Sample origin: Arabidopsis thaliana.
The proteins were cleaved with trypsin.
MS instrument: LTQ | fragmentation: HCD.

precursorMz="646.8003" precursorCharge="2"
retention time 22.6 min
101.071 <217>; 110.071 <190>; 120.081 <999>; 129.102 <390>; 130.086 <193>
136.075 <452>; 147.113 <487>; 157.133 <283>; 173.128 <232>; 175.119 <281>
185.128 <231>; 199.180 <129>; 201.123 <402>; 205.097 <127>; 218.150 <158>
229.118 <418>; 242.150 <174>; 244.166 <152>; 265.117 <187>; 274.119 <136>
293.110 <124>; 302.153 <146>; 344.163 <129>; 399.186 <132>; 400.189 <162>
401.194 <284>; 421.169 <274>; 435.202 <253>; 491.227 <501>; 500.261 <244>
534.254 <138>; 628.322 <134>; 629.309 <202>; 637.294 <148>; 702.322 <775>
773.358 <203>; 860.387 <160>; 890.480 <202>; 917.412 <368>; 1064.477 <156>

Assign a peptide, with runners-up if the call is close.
{"LDFGSAPNPSC(+57.02)K": "very strong, 99%"}

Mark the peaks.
{"y1 +K": 147.113, "y4 +PSC(+57.02)": 491.227, "y6 +PN": 702.322, "y7 +A": 773.358, "y8 +S": 860.387, "y9 +G": 917.412, "y10 +F": 1064.477, "b2 +LD": 229.118, "y1-H2O": 129.102, "y1-NH3": 130.086, "a2": 201.123, "internal FG": 205.097, "imm. F": 120.081}